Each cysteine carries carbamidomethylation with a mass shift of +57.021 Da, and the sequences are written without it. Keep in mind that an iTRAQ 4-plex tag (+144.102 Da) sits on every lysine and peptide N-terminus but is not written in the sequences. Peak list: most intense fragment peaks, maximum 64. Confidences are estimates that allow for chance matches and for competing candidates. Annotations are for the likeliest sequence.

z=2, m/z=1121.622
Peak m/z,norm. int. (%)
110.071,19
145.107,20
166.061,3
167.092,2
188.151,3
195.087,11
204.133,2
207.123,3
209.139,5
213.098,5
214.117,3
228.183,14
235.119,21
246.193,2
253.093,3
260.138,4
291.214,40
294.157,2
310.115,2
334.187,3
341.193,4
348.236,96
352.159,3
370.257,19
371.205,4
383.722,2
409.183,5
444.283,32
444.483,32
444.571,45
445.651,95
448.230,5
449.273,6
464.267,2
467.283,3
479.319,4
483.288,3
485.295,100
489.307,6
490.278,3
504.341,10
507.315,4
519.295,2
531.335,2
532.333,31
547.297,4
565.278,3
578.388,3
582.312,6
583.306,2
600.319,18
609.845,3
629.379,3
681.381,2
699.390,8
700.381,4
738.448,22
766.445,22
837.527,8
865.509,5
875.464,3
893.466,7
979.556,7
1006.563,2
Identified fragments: 110.071 = imm. H | 145.107 = cleaved tag | 167.092 = int(GH-CO) | 195.087 = int(GH) | 207.123 = int(PH-CO) | 214.117 = int(VN) | 235.119 = int(PH) | 253.093 = int(DH) | 260.138 = b1+ | 291.214 = y1+ | 294.157 = int(GHV) | 310.115 = int(DHG) | 334.187 = int(PHV) | 348.236 = y2+ | 352.159 = int(HVD) | 370.257 = int(KP) | 409.183 = int(GHVD) | 448.230 = int(PHVN) | 467.283 = y3-H2O+ | 485.295 = y3+ | 504.341 = a2+ | 507.315 = int(KPH) | 532.333 = b2+ | 547.297 = int(PHVNV) | 582.312 = y4-H2O+ | 583.306 = y4-H2O+ isotope | 600.319 = y4+ | 609.845 = b9-H2O++ | 629.379 = b3+ | 681.381 = y5-H2O+ | 699.390 = y5+ | 700.381 = y5+ isotope | 738.448 = a4+ | 766.445 = b4+ | 837.527 = a5+ | 865.509 = b5+ | 875.464 = y7-H2O+ | 893.466 = y7+ | 979.556 = b6+ | 1006.563 = y8+
Candidate peptides:
* DKPHVNVGTIGHVDHGK (confident, 99%)
Chemical formula: C90[13C]9H160N29[15N]3O27; Calculated monoisotopic mass: 2241.2344 Da; Bonds covered: 13 of 16; Source protein: Elongation factor Tu, mitochondrial (TUFM, P49411); Organism: Homo sapiens; Neutral mass: 2241.229 Da; Stretches of unproven order: V7-T9, G11-H12

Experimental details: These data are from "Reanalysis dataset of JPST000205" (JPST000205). The material is from Homo sapiens. The sample: strain: HCT116; material: cells; health: colorectal cancer; itraq mix: metastatic clone (116, 117) vs non-metastatic parent clone (114, 115). Enzymatic digestion was performed using trypsin. Measurements were performed with LTQ Orbitrap Velos as the instrument.